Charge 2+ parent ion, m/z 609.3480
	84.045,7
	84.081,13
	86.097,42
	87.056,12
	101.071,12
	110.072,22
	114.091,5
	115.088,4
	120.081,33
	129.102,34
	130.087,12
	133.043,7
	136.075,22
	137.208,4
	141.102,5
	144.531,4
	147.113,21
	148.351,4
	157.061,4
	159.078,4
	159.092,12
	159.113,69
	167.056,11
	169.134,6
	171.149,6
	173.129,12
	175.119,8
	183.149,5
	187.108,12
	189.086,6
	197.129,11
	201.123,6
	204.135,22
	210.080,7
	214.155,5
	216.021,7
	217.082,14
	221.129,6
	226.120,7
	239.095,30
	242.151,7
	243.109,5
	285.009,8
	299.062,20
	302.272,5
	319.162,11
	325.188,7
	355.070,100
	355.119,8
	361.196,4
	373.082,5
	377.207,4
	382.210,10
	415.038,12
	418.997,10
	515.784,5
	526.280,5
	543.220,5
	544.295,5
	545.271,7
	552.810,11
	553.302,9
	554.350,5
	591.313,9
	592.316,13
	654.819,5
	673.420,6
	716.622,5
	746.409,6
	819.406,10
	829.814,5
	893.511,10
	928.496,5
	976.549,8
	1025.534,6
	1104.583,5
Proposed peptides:
1. (+26.02)-IGQGYLIKDGK, probability 75%
Annotated peaks:
  86.097 immonium L/I
  129.102 y1-H2O
  204.135 y2
  136.075 immonium Y
  147.113 y1
  84.081 immonium K-NH3
  101.071 immonium Q
  187.108 y2-NH3
  130.087 y1-NH3
  197.129 b2
  319.162 y3
  382.210 b4
  893.511 y8
  325.188 b3
  84.045 immonium Q-NH3
  545.271 b5
  673.420 y6
  169.134 a2
  243.109 int(GQG)

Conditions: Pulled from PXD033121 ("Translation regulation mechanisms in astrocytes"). Derived from Mus musculus. Proteins were subjected to digestion with trypsin. Spectra were recorded on Q Exactive HF using HCD fragmentation.